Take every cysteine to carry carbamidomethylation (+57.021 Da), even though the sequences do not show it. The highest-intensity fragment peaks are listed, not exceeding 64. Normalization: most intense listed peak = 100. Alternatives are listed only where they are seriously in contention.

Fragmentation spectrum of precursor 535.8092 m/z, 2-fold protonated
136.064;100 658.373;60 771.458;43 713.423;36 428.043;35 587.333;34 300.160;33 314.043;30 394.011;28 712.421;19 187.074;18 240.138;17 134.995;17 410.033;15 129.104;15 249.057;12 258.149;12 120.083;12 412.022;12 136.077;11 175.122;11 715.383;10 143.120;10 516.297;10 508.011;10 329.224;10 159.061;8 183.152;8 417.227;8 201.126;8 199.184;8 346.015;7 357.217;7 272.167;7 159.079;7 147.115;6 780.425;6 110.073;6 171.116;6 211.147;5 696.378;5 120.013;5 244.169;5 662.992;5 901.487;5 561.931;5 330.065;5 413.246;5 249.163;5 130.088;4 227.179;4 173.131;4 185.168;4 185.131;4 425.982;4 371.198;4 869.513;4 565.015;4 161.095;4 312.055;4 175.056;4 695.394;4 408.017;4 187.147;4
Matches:
1. DAIIAAVNQR (very strong)
Precursor error: +14.8 ppm
Matched intensity: 29%
Bonds covered: 7 of 9
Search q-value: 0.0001
Measured neutral mass: 1069.604 Da
Residues whose order the peaks leave open: D1-A2, N8-Q9
What each peak is: y1 (175.122), y3 (417.227), y4 (516.297), y5 (587.333), y6 (658.373), y7 (771.458), b2 (187.074), b3 (300.160), b4 (413.246), a2 (159.079), a3 (272.167)

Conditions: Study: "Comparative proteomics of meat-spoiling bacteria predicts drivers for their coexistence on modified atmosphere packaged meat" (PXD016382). Cleaved with trypsin. The instrument in this experiment was Q Exactive HF-X; ions were fragmented by HCD.